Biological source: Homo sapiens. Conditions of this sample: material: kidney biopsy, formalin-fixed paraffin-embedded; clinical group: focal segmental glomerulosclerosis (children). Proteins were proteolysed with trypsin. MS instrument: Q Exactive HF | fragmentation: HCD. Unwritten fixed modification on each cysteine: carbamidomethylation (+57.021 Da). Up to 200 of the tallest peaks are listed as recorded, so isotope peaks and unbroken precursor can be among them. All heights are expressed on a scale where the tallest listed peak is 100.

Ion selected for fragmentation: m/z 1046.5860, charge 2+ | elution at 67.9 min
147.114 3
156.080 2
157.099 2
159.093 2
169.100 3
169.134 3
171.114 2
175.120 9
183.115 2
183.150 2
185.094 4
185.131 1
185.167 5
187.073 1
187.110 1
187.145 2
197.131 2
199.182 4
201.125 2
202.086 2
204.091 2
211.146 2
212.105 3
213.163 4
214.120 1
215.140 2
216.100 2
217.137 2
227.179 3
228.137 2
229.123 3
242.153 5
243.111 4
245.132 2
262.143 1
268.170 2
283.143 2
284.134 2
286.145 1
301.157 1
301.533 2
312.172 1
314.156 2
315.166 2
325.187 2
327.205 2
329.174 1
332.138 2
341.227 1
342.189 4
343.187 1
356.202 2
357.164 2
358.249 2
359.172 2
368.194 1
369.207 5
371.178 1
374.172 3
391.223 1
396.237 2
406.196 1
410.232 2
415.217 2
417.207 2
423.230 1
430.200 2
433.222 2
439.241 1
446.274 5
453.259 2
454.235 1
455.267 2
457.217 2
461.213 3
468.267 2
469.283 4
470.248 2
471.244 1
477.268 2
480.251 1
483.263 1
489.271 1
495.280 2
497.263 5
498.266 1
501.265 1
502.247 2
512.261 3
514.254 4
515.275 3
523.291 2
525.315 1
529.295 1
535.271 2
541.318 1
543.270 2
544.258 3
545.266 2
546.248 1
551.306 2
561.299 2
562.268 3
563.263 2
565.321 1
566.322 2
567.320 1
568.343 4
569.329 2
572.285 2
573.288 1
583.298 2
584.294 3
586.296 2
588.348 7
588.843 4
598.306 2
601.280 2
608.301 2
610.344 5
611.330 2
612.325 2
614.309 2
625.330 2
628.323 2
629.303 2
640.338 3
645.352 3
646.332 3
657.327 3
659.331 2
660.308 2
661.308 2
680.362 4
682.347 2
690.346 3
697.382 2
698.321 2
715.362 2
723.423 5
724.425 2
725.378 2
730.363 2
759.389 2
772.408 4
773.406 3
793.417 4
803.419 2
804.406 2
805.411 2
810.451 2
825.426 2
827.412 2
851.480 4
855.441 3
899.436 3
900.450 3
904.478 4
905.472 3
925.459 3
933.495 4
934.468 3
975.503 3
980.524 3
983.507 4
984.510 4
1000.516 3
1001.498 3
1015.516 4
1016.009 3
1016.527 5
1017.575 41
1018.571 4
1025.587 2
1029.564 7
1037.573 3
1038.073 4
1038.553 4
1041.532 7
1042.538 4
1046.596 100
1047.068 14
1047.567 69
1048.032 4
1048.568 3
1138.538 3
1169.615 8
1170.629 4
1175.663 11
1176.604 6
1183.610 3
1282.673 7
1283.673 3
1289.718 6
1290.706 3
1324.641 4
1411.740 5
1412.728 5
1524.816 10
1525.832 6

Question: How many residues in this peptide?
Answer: The peptide has 18 residues.

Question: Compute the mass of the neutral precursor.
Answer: In daltons, 2091.157, from (m/z − 1.00728) × 2.

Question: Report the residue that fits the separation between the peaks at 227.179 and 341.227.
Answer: A residue mass of 114.043, that of asparagine (N), matches the observed gap of 114.048.

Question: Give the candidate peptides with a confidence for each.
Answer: LINQVLELQHTLEDLSAR (99%)

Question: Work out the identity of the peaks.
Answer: 175.120 [y1], 199.182 [a2], 227.179 [b2], 341.227 [b3], 446.274 [y4], 469.283 [b4], 471.244 [int LEDL], 512.261 [y9-H2O 2+], 561.299 [y5], 568.343 [b5], 645.352 [b11 2+], 690.346 [y6], 803.419 [y7], 904.478 [y8], 933.495 [y16 2+], 1037.573 [precursor-H2O 2+], 1038.073 [precursor-H2O 2+ isotope], 1041.532 [y9], 1042.538 [y9 isotope], 1169.615 [y10], 1170.629 [y10 isotope], 1282.673 [y11], 1283.673 [y11 isotope], 1289.718 [b11], 1411.740 [y12], 1524.816 [y13], 1525.832 [y13 isotope]

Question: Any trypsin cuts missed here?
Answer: Count: 0.

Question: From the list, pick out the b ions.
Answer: b2, b3, b4, b5 and b11.

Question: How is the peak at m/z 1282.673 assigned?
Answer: The peak at m/z 1282.673 is the ion y11, which here means the last 11 residues (LQHTLEDLSAR), charge 1+.

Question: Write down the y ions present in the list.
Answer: y1, y4, y5, y6, y7, y8, y9, y10, y11, y12, y13 and y16.